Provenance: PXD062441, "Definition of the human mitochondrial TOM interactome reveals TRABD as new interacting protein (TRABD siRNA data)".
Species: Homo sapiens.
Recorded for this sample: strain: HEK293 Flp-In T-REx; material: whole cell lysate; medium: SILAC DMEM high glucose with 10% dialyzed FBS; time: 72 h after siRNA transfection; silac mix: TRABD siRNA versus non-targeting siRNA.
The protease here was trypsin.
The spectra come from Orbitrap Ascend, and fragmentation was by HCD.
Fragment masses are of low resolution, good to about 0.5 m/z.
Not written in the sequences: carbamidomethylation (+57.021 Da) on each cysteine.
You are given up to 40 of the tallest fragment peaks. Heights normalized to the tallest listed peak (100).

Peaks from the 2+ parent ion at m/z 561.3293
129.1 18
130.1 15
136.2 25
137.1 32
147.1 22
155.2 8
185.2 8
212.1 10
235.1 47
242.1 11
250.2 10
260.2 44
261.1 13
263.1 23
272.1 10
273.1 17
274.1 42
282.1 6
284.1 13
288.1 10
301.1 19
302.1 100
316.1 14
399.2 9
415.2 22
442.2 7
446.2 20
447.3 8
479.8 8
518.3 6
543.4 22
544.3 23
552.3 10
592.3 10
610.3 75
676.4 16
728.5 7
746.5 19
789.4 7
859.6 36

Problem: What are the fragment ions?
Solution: 155.2: y1 +K[Label:13C(6)15N(2)], 212.1: y2 +G, 442.2: y4 +TE, 610.3: y6 +PA, 746.5: y7 +K[Label:13C(6)15N(2)], 859.6: y8 +L, 479.8: y9²⁺ +V, 263.1: b2 +YV, 137.1: y1-H2O, 728.5: y7-H2O, 235.1: a2, 592.3: b5-NH3 or y6-H2O, 552.3: p-H2O²⁺

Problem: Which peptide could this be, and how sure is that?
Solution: YVLK[Label:13C(6)15N(2)]PATEGK[Label:13C(6)15N(2)] (prob. 99%)